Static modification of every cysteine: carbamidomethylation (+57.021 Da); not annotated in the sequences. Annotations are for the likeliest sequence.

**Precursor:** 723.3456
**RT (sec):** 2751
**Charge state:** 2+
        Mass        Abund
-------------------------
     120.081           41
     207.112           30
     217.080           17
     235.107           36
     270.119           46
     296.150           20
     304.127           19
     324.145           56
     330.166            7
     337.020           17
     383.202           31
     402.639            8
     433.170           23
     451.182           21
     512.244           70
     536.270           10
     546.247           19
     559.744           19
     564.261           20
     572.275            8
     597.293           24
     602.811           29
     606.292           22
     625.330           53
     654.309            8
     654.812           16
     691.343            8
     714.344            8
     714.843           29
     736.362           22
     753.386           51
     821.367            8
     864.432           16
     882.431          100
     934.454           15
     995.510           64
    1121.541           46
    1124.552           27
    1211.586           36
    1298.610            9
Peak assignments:
y2 270.12
y3 383.20
y4 512.24
y5 625.33
y6 753.39
y7 882.43
y8 995.51
y9 1124.55
y10 1211.59
y10++ 606.29
y11 1298.61
b2 235.11
b4 451.18
b5 564.26
b7 821.37
b8 934.45
y6-NH3 736.36
y10-H2O++ 597.29
b3-H2O 304.13
b4-H2O 433.17
b5-H2O 546.25
a2 207.11
a5 536.27
precursor-H2O++ 714.34
precursor-NH3++ 714.84
internal SE 217.08
internal SEL 330.17
F immonium 120.08
Best hit: FSSELEQIELHN
Chance of being right: 0.99
Modifications: none
Calculated mass: 1444.6834 Da
Bonds covered: 10 of 11
Species: Homo sapiens
Neutral mass: 1444.677 Da
Order not fixed by the main ion series: H11-N12

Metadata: Material from Homo sapiens was analysed. Precursor fragmentation: HCD.